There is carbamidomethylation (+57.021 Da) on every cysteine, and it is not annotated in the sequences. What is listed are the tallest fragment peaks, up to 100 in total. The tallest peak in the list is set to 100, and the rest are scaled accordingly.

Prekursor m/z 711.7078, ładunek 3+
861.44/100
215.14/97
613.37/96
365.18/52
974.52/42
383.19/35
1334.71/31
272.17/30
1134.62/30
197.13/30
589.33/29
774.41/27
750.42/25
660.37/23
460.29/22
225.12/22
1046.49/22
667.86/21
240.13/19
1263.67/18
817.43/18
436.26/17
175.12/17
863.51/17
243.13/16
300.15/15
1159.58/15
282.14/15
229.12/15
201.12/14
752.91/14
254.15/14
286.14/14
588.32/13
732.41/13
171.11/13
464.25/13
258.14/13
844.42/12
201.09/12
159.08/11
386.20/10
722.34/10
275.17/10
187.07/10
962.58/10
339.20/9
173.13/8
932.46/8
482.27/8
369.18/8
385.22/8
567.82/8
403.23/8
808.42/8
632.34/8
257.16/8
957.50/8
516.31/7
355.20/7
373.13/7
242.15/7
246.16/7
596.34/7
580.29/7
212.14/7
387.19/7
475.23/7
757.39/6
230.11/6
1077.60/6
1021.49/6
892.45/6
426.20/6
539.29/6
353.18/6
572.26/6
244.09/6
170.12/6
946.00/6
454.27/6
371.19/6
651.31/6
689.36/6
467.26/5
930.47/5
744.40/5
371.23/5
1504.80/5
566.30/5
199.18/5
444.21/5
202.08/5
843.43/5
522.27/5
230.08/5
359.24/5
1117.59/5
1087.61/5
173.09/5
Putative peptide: EIGTVEGIAEGDVLHPLQQK [secure]
PTMs: none; Elemental formula: C93H153N25O32; Calculated monoisotopic mass: 2132.1113 Da; Matched intensity: 52%; Cleavages seen: 15 of 19; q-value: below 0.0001; Protein match: Xanthine dehydrogenase family protein, small subunit (SPOA0413, Q5LKG8); Position in protein: 73-92; Neutral mass: 2132.102 Da; Order not shown by the fragments: E1-I2, T4-V5, G7-I8, Q19-K20
Interpreted peaks: 159.08: int(GT) | 171.11: int(IG) | 173.09: int(AE-28) | 173.13: int(TV-28) | 187.07: int(EG) | 201.09: int(AE) | 201.12: int(TV) | 215.14: a2 | 225.12: b2-18 | 229.12: int(VE) | 242.15: int(LQ) | 243.13: b2 | 257.16: y2-18 | 258.14: y2-17 | 275.17: y2 | 282.14: b3-18 | 286.14: int(VEG) | 300.15: b3 | 339.20: int(PLQ) | 371.19: int(EGIA) | 371.23: int(IGTV) | 373.13: int(AEGD) | 383.19: b4-18 | 385.22: y3-18 | 386.20: y3-17 | 387.19: int(GTVE) | 403.23: y3 | 467.26: int(PLQQ) | 482.27: b5-18 | 516.31: y4 | 567.82: y10^2+ | 596.34: y5-17 | 613.37: y5 | 632.34: y11^2+ | 667.86: y12^2+ | 744.40: y14-17^2+ | 750.42: y6 | 752.91: y14^2+ | 808.42: y15-18^2+ | 817.43: y15^2+ | 863.51: y7 | 946.00: y18^2+ | 962.58: y8 | 1077.60: y9 | 1117.59: y10-17 | 1134.62: y10 | 1263.67: y11 | 1334.71: y12 | 1504.80: y14

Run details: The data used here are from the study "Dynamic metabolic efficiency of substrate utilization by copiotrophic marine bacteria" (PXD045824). Organisms in this study: Alteromonas macleodii and Ruegeria pomeroyi DSS-3. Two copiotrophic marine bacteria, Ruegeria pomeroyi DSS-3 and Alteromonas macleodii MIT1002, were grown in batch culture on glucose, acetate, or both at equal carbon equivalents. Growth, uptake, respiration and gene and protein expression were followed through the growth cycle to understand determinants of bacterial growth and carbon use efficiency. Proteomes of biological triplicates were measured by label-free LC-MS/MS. Recorded for this sample: strain: DSS-3; material: cells; medium: acetate. Digest: trypsin. Acquired on Orbitrap Fusion.